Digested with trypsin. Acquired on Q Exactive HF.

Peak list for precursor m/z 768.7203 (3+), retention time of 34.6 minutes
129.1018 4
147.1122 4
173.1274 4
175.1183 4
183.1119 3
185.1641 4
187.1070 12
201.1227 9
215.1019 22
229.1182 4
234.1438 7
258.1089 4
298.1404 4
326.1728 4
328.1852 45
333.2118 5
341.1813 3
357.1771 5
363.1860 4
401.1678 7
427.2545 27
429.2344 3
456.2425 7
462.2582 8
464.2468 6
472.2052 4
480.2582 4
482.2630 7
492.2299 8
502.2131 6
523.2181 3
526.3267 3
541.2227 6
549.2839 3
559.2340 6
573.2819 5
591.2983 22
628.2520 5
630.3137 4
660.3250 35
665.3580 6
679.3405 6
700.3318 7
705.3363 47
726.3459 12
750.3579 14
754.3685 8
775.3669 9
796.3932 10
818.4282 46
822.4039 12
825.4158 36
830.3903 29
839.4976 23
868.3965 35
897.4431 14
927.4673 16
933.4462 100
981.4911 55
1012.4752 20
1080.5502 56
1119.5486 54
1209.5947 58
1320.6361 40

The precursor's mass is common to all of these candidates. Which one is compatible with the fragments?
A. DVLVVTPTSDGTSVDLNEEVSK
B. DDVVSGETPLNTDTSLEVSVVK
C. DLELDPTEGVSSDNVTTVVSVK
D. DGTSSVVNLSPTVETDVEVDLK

Choice A, DVLVVTPTSDGTSVDLNEEVSK.

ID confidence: very high
Fragment annotation:
y1-H2O: 129.1018
y1: 147.1122
int(VT-CO): 173.1274
int(VT-H2O): 183.1119
a2: 187.1070
int(VT): 201.1227
b2: 215.1019
int(DL): 229.1182
y2: 234.1438
b3: 328.1852
y3: 333.2118
int(LNE): 357.1771
int(PTSD): 401.1678
b4: 427.2545
y4: 462.2582
int(DLNE): 472.2052
b5: 526.3267
int(PTSDGT): 559.2340
y5-H2O: 573.2819
y5: 591.2983
y12-H2O^2: 630.3137
y6: 705.3363
y7: 818.4282
y16-H2O^2: 830.3903
y8: 933.4462
y10: 1119.5486